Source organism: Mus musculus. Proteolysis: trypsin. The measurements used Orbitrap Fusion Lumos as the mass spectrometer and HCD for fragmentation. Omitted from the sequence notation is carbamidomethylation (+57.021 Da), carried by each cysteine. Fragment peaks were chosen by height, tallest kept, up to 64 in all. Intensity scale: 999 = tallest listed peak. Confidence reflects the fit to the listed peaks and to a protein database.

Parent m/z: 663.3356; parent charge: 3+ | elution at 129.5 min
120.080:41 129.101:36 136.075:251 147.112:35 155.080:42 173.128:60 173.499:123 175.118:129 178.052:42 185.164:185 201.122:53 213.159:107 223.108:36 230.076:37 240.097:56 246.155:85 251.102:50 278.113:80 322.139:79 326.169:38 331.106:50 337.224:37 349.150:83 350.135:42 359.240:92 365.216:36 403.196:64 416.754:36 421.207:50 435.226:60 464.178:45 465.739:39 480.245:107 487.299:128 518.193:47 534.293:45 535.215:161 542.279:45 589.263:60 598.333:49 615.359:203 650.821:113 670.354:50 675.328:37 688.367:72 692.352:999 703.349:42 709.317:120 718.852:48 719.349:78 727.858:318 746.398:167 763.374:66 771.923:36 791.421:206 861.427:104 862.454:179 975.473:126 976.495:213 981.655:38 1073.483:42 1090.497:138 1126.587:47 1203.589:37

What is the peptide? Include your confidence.
#1 VLSYAPGPLDNDMQQLAR 99%

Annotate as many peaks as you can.
136.075  imm. Y
155.080  int(PG)
173.128  int(LS-CO)
175.118  y1+
185.164  a2+
201.122  int(LS)
213.159  b2+
223.108  int(SY-CO)
230.076  int(DN)
246.155  y2+
251.102  int(SY)
322.139  int(SYA)
326.169  int(PLD)
359.240  y3+
365.216  int(PGPL)
435.226  int(LSYA)
480.245  int(PGPLD)
487.299  y4+
534.293  b5+
598.333  y5-NH3+
615.359  y5+
650.821  y11++
670.354  b7-H2O+
688.367  b7+
718.852  y13-H2O++
719.349  y13-NH3++
727.858  y13++
746.398  y6+
763.374  y14++
861.427  y7+
975.473  y8+
1090.497  y9+
1203.589  y10+

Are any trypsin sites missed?
No, none.

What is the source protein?
Sepiapterin reductase (Spr, Q64105), residues 194 to 211.